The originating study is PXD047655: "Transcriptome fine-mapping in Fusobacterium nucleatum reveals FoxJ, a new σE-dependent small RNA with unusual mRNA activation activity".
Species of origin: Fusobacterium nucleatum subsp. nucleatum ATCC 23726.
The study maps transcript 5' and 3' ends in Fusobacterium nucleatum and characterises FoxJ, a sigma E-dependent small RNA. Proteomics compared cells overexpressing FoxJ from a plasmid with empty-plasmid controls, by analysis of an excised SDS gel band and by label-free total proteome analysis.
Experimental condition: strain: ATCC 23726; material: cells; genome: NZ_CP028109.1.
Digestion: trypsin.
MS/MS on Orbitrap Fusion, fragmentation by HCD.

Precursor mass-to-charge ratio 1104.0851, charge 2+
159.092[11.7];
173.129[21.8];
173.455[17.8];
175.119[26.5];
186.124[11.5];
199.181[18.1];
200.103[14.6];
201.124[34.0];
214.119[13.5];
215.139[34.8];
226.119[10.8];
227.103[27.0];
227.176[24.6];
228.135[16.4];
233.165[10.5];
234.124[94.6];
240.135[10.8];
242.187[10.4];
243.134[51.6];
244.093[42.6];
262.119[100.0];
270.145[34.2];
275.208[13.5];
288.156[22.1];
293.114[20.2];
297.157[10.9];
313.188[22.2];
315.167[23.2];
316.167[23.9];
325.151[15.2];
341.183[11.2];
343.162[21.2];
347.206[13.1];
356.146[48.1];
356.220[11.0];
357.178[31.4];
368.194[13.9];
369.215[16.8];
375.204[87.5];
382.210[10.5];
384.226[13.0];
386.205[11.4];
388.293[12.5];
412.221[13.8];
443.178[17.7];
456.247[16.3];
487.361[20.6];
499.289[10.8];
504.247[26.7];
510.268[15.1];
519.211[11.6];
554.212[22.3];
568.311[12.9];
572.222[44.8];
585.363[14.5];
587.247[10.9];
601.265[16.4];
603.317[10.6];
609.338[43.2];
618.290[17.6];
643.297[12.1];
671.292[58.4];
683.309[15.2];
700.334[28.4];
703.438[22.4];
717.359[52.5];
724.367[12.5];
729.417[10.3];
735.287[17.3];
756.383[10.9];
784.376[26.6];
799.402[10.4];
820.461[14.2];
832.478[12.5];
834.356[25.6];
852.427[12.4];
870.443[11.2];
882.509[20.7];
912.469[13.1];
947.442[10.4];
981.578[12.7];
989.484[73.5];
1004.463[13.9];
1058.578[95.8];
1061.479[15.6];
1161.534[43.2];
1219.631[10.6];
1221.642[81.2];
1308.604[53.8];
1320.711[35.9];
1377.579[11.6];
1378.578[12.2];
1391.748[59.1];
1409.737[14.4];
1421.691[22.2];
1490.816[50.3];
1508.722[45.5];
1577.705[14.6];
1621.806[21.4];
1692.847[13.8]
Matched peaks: y2 (275.21), y3 (388.29), y4 (487.36), y6 (703.44), y7 (832.48), y9 (1058.58), y10 (1221.64), y11 (1320.71), y12 (1391.75), y13 (1490.82), b2 (262.12), b3 (375.20), b4 (504.25), b5 (618.29), b6 (717.36), b5-NH3 (601.27), b6-NH3 (700.33), b7-NH3 (799.40), b8-NH3 (870.44), a2 (234.12), a3 (347.21), int. NVV (313.19), int. ENV-H2O (325.15), int. ENV (343.16), int. PEE (356.15), int. IEN (357.18), int. NVVA (384.23), int. PEES (443.18), int. IENV (456.25), int. YPEE (519.21), int. PEESE (572.22), int. PEESEV (671.29)
Leading candidate: NFIENVVAVYPEESEVLKK (99%)
Modified residues: none
Elemental formula: C101H159N23O32
Calculated monoisotopic mass: 2206.1522 Da
Precursor mass error: +1.6 ppm
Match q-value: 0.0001
From protein: Peptidase S24-like protein (HMPREF0397_0467, D5RB82)
Observed mass: 2206.156 Da
Order not fixed by the main ion series: N1-F2, P11-E12, S14-E15